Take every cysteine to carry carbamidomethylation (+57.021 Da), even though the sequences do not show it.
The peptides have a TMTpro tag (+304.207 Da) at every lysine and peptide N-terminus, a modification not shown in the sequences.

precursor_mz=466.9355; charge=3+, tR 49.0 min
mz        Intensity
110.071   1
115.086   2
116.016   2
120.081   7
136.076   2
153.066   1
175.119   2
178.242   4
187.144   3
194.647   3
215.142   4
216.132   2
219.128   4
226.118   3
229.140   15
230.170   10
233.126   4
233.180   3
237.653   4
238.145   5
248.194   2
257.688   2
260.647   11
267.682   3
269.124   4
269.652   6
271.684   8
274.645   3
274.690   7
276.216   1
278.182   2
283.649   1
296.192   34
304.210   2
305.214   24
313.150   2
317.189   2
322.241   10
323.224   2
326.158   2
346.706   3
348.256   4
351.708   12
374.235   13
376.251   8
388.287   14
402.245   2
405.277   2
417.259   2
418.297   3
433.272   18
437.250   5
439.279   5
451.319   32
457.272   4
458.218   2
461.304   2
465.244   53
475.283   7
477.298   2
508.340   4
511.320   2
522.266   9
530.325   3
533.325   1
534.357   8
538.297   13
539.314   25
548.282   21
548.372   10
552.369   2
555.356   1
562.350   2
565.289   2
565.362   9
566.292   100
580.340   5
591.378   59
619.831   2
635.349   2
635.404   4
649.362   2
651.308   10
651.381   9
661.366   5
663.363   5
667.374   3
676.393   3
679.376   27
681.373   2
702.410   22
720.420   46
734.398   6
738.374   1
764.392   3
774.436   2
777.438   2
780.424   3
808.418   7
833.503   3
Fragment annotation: 267.682 -> y2++ | 296.192 -> y3++ | 305.214 -> intact tag | 351.708 -> y4-H2O++ | 417.259 -> y5++ | 437.250 -> a1 | 451.319 -> y1 | 465.244 -> b1 | 534.357 -> y2 | 538.297 -> a2 | 548.282 -> b2-H2O | 566.292 -> b2 | 591.378 -> y3 | 651.381 -> a3 | 661.366 -> b3-H2O | 679.376 -> b3 | 702.410 -> y4-H2O | 720.420 -> y4 | 780.424 -> a4 | 808.418 -> b4 | 833.503 -> y5
Suggested sequence: CTLEGT[Dehydrated]K
Confidence: highly likely
Alternatives: n/a
Modifications: dehydration on T6; Chemical formula: C48[13C]14H105N11[15N]4O18S; Theoretical neutral mass: 1397.7834 Da; Precursor mass error: +0.9 ppm; Matched intensity: 58%; Bond coverage: 6 of 6; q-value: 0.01; Organism: Homo sapiens; Precursor neutral mass: 1397.785 Da

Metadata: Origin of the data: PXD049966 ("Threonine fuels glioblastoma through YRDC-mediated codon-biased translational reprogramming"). Origin (species): Homo sapiens. Recorded for this sample: strain: GSC456; material: glioblastoma stem cells; health: glioblastoma; fraction: 04. Proteins were digested with trypsin. How were the spectra acquired? On Orbitrap Fusion Lumos, using HCD.